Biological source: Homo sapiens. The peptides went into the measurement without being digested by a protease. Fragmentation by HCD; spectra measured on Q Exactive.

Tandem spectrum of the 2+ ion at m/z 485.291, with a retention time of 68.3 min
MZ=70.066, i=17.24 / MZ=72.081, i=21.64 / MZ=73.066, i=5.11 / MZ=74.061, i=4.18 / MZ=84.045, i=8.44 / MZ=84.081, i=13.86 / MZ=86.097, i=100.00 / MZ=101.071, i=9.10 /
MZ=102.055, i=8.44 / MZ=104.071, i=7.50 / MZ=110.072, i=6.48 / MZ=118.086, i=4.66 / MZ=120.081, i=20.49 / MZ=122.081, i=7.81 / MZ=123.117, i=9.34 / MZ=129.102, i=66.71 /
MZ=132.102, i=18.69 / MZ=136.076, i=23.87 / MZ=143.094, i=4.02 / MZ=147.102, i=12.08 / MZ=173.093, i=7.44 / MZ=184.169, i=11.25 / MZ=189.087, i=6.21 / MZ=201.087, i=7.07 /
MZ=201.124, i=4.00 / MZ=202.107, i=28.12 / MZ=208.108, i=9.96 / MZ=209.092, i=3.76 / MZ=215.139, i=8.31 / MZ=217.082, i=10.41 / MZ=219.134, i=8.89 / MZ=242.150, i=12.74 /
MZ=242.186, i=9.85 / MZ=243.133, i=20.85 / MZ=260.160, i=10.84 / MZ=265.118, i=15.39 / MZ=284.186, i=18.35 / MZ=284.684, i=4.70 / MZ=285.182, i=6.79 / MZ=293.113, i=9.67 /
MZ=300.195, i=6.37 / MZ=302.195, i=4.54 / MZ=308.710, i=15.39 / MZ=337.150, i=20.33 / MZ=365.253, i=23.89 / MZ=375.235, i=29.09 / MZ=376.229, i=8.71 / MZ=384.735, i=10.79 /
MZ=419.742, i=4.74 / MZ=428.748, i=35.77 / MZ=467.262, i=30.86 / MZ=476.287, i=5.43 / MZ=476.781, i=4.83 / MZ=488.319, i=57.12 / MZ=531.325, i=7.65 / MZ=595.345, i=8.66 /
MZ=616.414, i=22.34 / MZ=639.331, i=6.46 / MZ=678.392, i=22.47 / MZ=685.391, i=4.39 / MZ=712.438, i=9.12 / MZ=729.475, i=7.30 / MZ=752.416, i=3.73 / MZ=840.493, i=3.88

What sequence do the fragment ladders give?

Precursor (2+) at m/z 485.291: neutral mass 968.567 Da.

Reading from the C-terminal end, the y series starts at water plus a proton (19.018):
y1 132.102: +113.084 = L/I
y2 219.134: +87.032 = S
y3 375.235: +156.101 = R
y4 488.319: +113.084 = L/I
y5 616.414: +128.095 = K
Beyond the last y ion, up to the whole peptide (MH+): 353.16 = a stretch that the mass alone does not identify

These singly charged ions give only part of the sequence: [353.16 Da]KLRSL. I and L are not distinguished.

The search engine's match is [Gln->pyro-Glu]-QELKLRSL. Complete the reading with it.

Gap 353.16 -> [Gln->pyro-Glu]-QEL (353.159)
Its calculated mass is 968.565 Da, and the precursor gives 968.567.

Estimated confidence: high
Assignments:
  84.045 a(1)
  84.081 imm(K-17)
  86.097 imm(L/I)
  101.071 imm(Q)
  102.055 imm(E)
  132.102 y(1)
  201.124 y(2)-18
  219.134 y(2)
  300.195 y(5)-17^2
  308.710 y(5)^2
  365.253 y(6)^2
  375.235 y(3)
  376.229 b(6)^2
  419.742 b(7)^2
  476.287 precursor-18^2
  476.781 precursor-17^2
  488.319 y(4)
  595.345 b(5)
  616.414 y(5)